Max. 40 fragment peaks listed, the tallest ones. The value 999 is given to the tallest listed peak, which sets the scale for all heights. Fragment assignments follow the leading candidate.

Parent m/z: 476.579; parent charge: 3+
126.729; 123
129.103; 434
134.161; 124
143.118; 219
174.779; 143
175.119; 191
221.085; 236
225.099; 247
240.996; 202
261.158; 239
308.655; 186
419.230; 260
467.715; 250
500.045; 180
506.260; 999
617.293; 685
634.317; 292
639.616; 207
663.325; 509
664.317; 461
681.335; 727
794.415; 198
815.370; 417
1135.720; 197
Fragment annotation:
- 261.158: y2
- 419.230: y4
- 506.260: y5
- 634.317: y6
- 681.335: b7
- 794.415: b8
- 129.103: y1-H2O
- 617.293: y6-NH3
- 308.655: y6-H2O^2
- 663.325: b7-H2O
- 664.317: b7-NH3
- 225.099: internal SH
Best candidate: QSHGTIGLQSGTNK (confidence 90%)
Mods: none
Molecular formula: C58H98N20O22
Calculated mass: 1426.7165 Da
Bonds covered: 5 of 13
Protein match: Transgelin (MEDL_50287, A0A8S3UAI8)
Position in protein: 199-212
Observed mass: 1426.715 Da
Residues the ladder does not order: Q1-G7, G11-T12, N13-K14

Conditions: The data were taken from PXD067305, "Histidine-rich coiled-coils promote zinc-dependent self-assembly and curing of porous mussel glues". The sample was obtained from Mytilus edulis. Digestion was done with trypsin. The peptides were measured on Orbitrap Fusion.